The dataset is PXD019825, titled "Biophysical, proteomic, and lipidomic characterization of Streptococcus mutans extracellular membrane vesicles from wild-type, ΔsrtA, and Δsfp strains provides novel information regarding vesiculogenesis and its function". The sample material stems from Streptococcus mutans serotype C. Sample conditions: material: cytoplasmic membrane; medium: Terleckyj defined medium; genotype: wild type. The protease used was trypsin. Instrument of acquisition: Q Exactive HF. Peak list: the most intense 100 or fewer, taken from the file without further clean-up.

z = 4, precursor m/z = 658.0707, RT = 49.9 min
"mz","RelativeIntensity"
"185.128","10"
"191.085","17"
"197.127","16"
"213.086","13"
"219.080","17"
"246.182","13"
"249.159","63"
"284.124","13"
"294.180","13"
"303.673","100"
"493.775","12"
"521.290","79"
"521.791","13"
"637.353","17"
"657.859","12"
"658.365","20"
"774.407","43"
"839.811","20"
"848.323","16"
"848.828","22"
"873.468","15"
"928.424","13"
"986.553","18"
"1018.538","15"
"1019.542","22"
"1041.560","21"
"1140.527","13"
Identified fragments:
  521.29 y9(2+)
  774.41 y6
  1041.56 y9
  219.08 b2
  191.09 a2
  637.35 y5
  873.47 y7
  284.12 b3-CH4SO
  928.42 b17(2+)
  521.79 y9(2+) iso1
First choice: M(+15.99)AETALKEHGYEPDPAVHEIFTK [tentative, 60%]